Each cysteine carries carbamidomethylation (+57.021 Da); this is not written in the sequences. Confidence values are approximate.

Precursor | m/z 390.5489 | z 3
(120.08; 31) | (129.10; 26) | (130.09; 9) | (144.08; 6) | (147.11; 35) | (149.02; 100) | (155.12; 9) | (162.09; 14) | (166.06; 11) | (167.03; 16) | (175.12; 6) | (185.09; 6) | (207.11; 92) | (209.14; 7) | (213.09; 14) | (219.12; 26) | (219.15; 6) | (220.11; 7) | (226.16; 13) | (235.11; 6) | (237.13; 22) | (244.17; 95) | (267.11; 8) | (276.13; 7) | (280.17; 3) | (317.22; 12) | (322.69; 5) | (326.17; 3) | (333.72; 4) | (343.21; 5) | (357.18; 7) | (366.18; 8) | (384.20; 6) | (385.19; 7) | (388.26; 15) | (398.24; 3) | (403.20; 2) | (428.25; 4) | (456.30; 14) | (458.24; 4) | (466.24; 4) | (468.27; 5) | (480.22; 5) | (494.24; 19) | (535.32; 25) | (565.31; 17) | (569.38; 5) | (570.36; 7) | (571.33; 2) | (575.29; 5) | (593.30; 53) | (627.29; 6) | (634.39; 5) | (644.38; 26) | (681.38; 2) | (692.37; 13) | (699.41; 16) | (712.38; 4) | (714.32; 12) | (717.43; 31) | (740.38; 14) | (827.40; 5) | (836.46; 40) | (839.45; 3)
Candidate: SFVHEGGLVPK
Estimated probability: 99%
Modified residues: none
Monoisotopic mass: 1168.6241 Da
Error: +0.7 ppm
Share of listed intensity explained: 41%
Bond coverage: 8 of 10
Annotation:
244.17: y2
207.11: a2
836.46: y8
147.11: y1
120.08: F immonium
129.10: y1-H2O
699.41: y7
226.16: y2-H2O
714.32: b7
130.09: y1-NH3
366.18: VHE internal
357.18: EGGL internal
570.36: y6
235.11: b2
384.20: FVH internal
827.40: b8
468.27: y9++

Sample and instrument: The study covers Spodoptera frugiperda and Trichoplusia ni. Recorded for this sample: strain: High Five; material: cells; extract: tryptic peptides, high pH reversed-phase prefractionated; method: MaxQuant Andromeda peak list, HCD FTMS. The proteins were cleaved with trypsin. The peak lists were processed by MaxQuant, which moves fragments of known charge to their 1+ m/z.